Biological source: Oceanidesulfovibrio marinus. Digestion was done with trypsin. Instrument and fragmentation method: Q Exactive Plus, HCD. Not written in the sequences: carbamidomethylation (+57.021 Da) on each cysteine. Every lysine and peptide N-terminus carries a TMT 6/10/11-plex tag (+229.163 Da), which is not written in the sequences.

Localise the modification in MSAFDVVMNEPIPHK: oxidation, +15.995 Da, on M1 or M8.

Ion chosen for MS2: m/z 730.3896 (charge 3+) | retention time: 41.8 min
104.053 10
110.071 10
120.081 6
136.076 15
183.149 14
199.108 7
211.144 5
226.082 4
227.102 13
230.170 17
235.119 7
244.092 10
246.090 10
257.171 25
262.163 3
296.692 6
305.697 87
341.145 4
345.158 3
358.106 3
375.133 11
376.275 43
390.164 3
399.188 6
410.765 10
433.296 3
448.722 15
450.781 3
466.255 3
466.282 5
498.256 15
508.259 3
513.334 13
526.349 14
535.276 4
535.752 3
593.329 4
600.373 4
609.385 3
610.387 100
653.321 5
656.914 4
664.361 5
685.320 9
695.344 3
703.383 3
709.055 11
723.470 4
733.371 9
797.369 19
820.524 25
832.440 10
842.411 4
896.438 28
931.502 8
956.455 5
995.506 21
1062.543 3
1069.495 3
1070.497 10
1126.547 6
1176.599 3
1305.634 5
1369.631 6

Checked against b(5)+ at 797.369, b(6)+ at 896.438 and b(7)+ at 995.506: M1 fits, no fit for M8. The site is M1, and the peptide is written M(+15.99)SAFDVVMNEPIPHK.

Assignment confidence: near certain
Peaks accounted for: M immonium at 104.053; H immonium at 110.071; F immonium at 120.081; internal PI-CO at 183.149; internal EP-CO at 199.108; internal PI at 211.144; internal NE-H2O at 226.082; internal EP at 227.102; whole tag at 230.170; internal PH at 235.119; internal NE at 244.092; internal MN at 246.090; y(2)++ at 257.171; y(3)++ at 305.697; internal NEP at 341.145; internal VMN at 345.158; internal MNE at 375.133; y(1)+ at 376.275; y(5)++ at 410.765; y(6)-H2O++ at 466.282; y(2)+ at 513.334; b(3)+ at 535.276; y(3)+ at 610.387; parent-CH4SO+++ at 709.055; y(4)+ at 723.470; b(5)-CH4SO+ at 733.371; b(5)+ at 797.369; y(5)+ at 820.524; b(6)-CH4SO+ at 832.440; b(6)+ at 896.438; b(7)-CH4SO+ at 931.502; b(7)+ at 995.506; b(8)-CH4SO+ at 1062.543; b(8)+ at 1126.547; b(10)-CH4SO+ at 1305.634; b(10)+ at 1369.631